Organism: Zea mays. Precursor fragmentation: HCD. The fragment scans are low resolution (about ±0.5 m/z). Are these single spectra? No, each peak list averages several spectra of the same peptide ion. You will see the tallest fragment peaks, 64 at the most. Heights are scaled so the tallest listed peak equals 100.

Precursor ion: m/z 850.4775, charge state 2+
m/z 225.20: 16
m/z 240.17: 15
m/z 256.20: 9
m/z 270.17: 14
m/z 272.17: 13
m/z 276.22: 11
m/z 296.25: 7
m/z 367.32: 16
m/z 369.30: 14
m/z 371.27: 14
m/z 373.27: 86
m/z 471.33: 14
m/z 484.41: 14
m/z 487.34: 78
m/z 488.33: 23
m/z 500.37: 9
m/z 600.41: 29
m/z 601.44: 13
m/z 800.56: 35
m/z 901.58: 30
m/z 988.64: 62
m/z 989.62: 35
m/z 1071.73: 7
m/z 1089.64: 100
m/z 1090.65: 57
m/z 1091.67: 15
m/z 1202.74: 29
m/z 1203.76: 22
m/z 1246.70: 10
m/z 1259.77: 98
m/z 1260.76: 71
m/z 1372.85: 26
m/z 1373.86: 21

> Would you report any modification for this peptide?
No modifications to list.

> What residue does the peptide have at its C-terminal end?
K (lysine).

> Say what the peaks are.
ion	m/z
y10	1089.64
y12	1259.77
y3	373.27
y4	487.34
y12 M+1	1260.76
y9	988.64
y10 M+1	1090.65
y7	800.56
y9 M+1	989.62
y8	901.58
y11	1202.74
y5	600.41
y13	1372.85
y4 M+1	488.33
y11 M+1	1203.76
y13 M+1	1373.86
y5 M+1	601.44
y2	276.22
y10-H2O	1071.73

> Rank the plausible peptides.
VVEIGLTSTSLINPEK
Estimated confidence: high
Also possible: none

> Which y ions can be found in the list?
y2, y3, y4, y5, y7, y8, y9, y10, y11, y12 and y13.

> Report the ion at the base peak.
That's y10 at m/z 1089.64, in other words the last 10 residues (TSTSLINPEK), charge 1+.